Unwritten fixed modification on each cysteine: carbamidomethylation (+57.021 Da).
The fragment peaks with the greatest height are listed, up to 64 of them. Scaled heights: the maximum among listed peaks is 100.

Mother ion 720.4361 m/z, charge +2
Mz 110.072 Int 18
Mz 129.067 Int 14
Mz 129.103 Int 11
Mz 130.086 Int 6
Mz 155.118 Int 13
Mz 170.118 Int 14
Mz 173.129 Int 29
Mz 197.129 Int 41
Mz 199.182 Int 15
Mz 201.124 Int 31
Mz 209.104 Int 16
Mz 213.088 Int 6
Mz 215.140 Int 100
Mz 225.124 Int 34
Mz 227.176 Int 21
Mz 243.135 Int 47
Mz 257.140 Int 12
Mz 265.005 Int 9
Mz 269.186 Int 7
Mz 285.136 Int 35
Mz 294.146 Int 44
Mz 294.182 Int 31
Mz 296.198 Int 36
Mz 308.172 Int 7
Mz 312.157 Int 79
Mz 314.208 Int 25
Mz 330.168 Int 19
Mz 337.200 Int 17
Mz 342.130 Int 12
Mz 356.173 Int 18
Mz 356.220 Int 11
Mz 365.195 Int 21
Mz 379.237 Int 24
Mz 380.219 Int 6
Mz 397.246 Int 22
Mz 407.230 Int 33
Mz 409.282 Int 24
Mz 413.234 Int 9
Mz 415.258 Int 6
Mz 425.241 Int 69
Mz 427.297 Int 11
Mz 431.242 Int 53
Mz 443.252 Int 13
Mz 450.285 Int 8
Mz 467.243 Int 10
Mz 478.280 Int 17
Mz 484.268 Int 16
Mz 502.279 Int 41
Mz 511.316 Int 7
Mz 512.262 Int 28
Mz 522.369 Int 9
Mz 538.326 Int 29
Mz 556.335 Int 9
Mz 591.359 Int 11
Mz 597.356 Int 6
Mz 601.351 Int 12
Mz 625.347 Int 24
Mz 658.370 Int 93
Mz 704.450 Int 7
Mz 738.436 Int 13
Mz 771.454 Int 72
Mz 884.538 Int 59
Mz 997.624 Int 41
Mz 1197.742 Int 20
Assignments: y2 +FK (294.182), y3 +H (431.242), y4 +A (502.279), y5 +V (601.351), y6 +G (658.370), y7 +L (771.454), y8 +L (884.538), y9 +L (997.624), y11 +SI (1197.742), b2 +EI (243.135), b3 +S (330.168), b4 +I (443.252), b5 +L (556.335), y1-H2O (129.103), y1-NH3 (130.086), y3-H2O (413.234), y4-H2O (484.268), b2-H2O (225.124), b3-H2O (312.157), b4-H2O (425.241), b5-H2O (538.326), a2 (215.140), a4 (415.258), int. IS-CO (173.129), int. IL-CO (199.182), int. IS (201.124), int. AH (209.104), int. IL (227.176), int. HF-CO (257.140), int. HF (285.136), int. ISI-H2O (296.198), int. VAH (308.172), int. ISI (314.208), int. AHF (356.173), int. GVAH (365.195), int. ISIL (427.297), Imm-H (110.072)
Sequences that fit:
* EISILLLGVAHFK, probability 99%
Modifications: none
Formula: C69H114N16O17
Precursor mass error: +2.0 ppm
Protein: Pigment epithelium-derived factor (SERPINF1, P36955)
Location: 202-214
Species: Homo sapiens
Measured neutral mass: 1438.858 Da

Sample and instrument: The analysed material came from Homo sapiens. Peptides were fragmented with HCD.